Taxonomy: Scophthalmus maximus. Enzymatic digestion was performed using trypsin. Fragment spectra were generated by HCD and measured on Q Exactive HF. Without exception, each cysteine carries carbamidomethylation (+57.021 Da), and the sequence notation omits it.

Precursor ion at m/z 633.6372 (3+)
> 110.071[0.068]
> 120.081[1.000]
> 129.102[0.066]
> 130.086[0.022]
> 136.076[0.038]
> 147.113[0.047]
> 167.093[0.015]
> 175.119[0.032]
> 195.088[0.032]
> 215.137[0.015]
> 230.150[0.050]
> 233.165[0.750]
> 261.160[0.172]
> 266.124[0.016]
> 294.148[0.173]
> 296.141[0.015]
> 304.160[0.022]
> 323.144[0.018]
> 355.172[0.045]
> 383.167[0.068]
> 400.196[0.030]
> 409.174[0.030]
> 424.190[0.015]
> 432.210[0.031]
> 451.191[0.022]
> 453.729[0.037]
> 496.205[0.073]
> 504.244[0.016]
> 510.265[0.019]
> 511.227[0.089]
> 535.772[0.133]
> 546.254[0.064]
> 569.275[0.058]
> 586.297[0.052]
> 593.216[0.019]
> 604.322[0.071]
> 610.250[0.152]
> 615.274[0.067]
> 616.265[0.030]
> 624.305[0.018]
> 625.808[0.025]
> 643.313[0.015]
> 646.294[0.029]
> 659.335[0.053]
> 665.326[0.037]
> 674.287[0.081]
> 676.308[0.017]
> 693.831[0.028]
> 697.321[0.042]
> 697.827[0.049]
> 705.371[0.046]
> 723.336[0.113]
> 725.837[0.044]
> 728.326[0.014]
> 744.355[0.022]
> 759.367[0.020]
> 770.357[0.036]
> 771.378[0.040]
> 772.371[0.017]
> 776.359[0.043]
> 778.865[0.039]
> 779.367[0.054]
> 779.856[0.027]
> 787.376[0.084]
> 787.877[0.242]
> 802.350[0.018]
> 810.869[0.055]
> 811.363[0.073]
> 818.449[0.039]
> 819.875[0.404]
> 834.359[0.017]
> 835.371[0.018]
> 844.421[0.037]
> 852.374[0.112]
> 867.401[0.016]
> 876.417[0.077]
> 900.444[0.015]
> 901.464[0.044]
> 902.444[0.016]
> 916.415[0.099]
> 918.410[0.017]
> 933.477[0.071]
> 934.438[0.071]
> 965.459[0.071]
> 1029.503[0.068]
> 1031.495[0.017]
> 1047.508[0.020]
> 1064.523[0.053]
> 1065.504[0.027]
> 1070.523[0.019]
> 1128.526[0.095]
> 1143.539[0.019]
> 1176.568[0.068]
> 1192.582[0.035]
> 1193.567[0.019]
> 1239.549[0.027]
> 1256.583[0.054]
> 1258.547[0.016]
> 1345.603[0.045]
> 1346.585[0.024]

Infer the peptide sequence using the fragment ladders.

Precursor record: m/z 633.6372 | charge 3+ | neutral mass 1897.890 Da.

y-ion series, C-terminus onward, starting at 19.018 (water plus a proton):
y1 147.113: +128.095 = K
y2 294.148: +147.035 = M(+15.99)
y3 409.174: +115.026 = D
y4 496.205: +87.031 = S
y5 610.250: +114.045 = N
y6 723.336: +113.086 = L/I
y7 852.374: +129.038 = E
y8 965.459: +113.085 = L/I
y9 1128.526: +163.067 = Y
y10 1256.583: +128.057 = Q
The whole peptide (MH+) lies 642.31 above the last y ion, matching a gap, not read here

Reading the b ions from the N-terminus, with a proton (1.007) as the start:
b2 261.160: +260.153 = possibly F + L/I (order not shown)
b? 643.313: +382.153 = a gap, not read here
b? 771.378: +128.065 = Q
b? 934.438: +163.060 = Y
b? 1176.568: +242.130 = possibly E + L/I, or K + N (order not shown)

So far the sequence reads [gap 260.153][gap 382.153]QYLELNSDM(ox)K, with masses in place of the unread parts. Read L as L or I.

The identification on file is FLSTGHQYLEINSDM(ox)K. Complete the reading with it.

FL weighs 260.152, for the gap of 260.153.
STGH weighs 382.160, for the gap of 382.153.
The whole peptide comes to 1897.888 Da, against 1897.890 measured.

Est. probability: 0.99
Peak identities: 110.071 (immonium H), 120.081 (immonium F), 129.102 (y1-18), 130.086 (y1-17), 136.076 (immonium Y), 147.113 (y1), 167.093 (int GH-28), 195.088 (int GH), 230.150 (y2-64), 233.165 (a2), 261.160 (b2), 266.124 (int HQ), 294.148 (y2), 323.144 (int GHQ), 383.167 (int STGH), 409.174 (y3), 432.210 (y4-64), 496.205 (y4), 546.254 (y5-64), 610.250 (y5), 643.313 (b6), 659.335 (y6-64), 665.326 (y11-64^2), 693.831 (b12-17^2), 697.321 (y11^2), 697.827 (y11^2 iso1), 723.336 (y6), 725.837 (y12^2), 744.355 (y13-64^2), 771.378 (b7), 776.359 (y13^2), 787.877 (y14-64^2), 810.869 (y14-18^2), 811.363 (y14-17^2), 819.875 (y14^2), 834.359 (y7-18), 844.421 (y15-64^2), 852.374 (y7), 876.417 (y15^2), 901.464 (y8-64), 934.438 (b8), 965.459 (y8), 1064.523 (y9-64), 1128.526 (y9), 1176.568 (b10), 1192.582 (y10-64), 1239.549 (y10-17), 1256.583 (y10)